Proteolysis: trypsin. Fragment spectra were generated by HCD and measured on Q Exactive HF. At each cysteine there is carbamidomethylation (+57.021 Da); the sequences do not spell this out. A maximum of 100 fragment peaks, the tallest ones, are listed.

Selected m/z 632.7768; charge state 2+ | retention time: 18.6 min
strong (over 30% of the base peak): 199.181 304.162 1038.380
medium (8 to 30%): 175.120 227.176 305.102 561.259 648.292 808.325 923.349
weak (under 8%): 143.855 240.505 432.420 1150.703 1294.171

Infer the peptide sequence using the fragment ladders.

A precursor at m/z 632.7768 with charge 2+ means a neutral mass of 1263.539 Da.

Here is the y series, read from the C-terminus and starting from water plus a proton (19.018):
y1 175.120: +156.102 = R
y2 304.162: +129.042 = E
y? 561.259: +257.097 = maybe A + W, or C(+57.02) + P, or E + Q; order not shown
y? 648.292: +87.033 = S
y? 808.325: +160.033 = C(+57.02)
y? 923.349: +115.024 = D
y? 1038.380: +115.031 = D
The gap from the last y ion to the whole peptide (MH+) is 226.17, which corresponds to possibly L/I + L/I

Reading, N- to C-terminus: [226.17 Da]DDCS[257.097 Da]ER (unresolved stretches are given as masses).

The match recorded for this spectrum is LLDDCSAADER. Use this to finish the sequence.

The gap of 226.17 is LL, calculated 226.168.
The gap of 257.097 is AAD, calculated 257.101.
Whole peptide: calculated 1263.540 Da, measured 1263.539.

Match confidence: confident
Marked peaks:
- 175.12: y(1)
- 304.16: y(2)
- 561.26: y(5)
- 648.29: y(6)
- 808.33: y(7)
- 923.35: y(8)
- 1038.38: y(9)
- 227.18: b(2)
- 199.18: a(2)